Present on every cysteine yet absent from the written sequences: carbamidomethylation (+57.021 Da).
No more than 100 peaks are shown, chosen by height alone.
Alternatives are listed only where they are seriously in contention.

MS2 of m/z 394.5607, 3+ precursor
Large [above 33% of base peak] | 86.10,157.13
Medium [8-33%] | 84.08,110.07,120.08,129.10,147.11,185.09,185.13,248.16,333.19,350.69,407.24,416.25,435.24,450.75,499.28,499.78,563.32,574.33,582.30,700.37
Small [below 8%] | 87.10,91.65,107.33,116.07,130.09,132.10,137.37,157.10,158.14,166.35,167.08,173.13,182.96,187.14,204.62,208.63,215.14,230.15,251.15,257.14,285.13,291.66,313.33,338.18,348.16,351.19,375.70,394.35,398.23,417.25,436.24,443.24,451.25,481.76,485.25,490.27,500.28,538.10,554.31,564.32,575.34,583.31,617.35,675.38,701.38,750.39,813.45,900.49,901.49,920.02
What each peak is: 147.11 = y1+, 248.16 = y2+, 416.25 = y4+, 208.63 = y4++, 563.32 = y5+, 700.37 = y6+, 350.69 = y6++, 813.45 = y7+, 407.24 = y7++, 900.49 = y8+, 450.75 = y8++, 499.28 = y9++, 333.19 = y9+++, 185.13 = b2+, 129.10 = y1-H2O+, 130.09 = y1-NH3+, 230.15 = y2-H2O+, 116.07 = y2-NH3++, 398.23 = y4-H2O+, 490.27 = y9-H2O++, 157.13 = a2+, 157.10 = PS-CO internal, 167.08 = PS-H2O internal, 185.09 = PS internal, 251.15 = LH internal, 257.14 = HF-CO internal, 285.13 = HF internal, 338.18 = SLH internal, 435.24 = PSLH internal, 485.25 = SLHF internal, 582.30 = PSLHF internal, 84.08 = K-NH3 immonium, 86.10 = L/I immonium, 110.07 = H immonium, 120.08 = F immonium, 87.10 = L/I immonium isotope, 158.14 = a2+ isotope, 351.19 = y6++ isotope, 417.25 = y4+ isotope, 436.24 = PSLH internal isotope, 451.25 = y8++ isotope, 499.78 = y9++ isotope, 500.28 = y9++ 2nd isotope, 564.32 = y5+ isotope, 583.31 = PSLHF internal isotope, 701.38 = y6+ isotope, 901.49 = y8+ isotope
Suggested sequence: AIPSLHFPATK, probability 0.99
Mods: none
Calculated monoisotopic mass: 1180.6604 Da
Backbone bonds with an ion: 8 of 10
Species: Homo sapiens
Observed mass: 1180.660 Da

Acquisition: Organism(s): Homo sapiens. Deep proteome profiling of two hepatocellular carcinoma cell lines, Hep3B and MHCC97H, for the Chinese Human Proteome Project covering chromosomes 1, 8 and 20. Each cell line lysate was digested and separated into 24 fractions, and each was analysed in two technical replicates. The sample: run type: fraction series; strain: Hep3B; material: cells; health: hepatocellular carcinoma; method: Q Exactive, data-dependent LC-MS/MS; fraction: fraction 14. Fragmentation was carried out by HCD.